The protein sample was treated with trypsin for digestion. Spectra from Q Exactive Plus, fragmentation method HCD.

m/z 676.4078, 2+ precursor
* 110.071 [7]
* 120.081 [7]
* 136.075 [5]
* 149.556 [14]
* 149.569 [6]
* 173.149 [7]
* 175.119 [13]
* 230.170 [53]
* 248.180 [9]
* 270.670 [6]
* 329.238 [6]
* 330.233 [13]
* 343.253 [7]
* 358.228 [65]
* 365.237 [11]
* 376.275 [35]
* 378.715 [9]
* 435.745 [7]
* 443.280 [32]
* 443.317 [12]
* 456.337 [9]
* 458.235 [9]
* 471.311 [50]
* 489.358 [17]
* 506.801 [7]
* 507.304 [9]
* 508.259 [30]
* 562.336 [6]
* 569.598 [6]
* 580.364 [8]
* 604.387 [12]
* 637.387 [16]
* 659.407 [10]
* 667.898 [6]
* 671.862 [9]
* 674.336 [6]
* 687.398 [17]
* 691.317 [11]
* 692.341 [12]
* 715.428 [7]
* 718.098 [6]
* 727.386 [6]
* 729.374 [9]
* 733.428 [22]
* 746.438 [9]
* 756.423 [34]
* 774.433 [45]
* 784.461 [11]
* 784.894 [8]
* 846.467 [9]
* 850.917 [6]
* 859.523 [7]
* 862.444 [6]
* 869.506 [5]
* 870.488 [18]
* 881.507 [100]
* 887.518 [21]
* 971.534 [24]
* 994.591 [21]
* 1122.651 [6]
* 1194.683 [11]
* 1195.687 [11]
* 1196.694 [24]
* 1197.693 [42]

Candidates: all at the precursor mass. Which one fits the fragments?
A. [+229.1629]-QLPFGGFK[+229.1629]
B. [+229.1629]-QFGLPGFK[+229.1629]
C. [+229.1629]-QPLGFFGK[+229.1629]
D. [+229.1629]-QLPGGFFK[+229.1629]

Answer: A
The matched b and y ions number 9 for A, 4 for B, 5 for C and 6 for D.

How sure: 99%
Ion assignments:
881.507 y6+
358.228 b1+
230.170 intact tag
471.311 b2+
376.275 y1+
994.591 y7+
637.387 y4+
330.233 a1+
443.317 a2+
784.461 y5+
580.364 y3+
120.081 immonium F
715.428 b4+
667.898 precursor-NH3++